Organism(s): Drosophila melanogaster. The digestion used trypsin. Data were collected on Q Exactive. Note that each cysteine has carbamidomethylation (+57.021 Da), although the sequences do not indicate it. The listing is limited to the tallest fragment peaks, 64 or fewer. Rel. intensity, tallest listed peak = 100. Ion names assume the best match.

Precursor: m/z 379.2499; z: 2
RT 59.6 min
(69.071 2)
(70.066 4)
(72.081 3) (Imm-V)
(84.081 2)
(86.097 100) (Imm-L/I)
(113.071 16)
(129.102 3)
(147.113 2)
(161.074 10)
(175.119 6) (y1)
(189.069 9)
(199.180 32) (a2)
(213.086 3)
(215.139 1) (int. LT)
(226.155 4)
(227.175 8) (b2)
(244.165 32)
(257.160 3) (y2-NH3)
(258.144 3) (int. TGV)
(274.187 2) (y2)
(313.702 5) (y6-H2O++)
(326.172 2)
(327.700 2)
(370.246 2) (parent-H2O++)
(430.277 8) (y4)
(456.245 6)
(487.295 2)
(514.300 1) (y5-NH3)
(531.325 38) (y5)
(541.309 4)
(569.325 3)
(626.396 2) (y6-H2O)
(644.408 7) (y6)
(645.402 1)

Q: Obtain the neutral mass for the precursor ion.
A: With 1.00728 as the proton mass, (m/z − 1.00728) × 2 = 756.485 Da.

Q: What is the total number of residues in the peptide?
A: 7 amino acid residues.

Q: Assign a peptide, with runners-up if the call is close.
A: ILTGVVR (99%)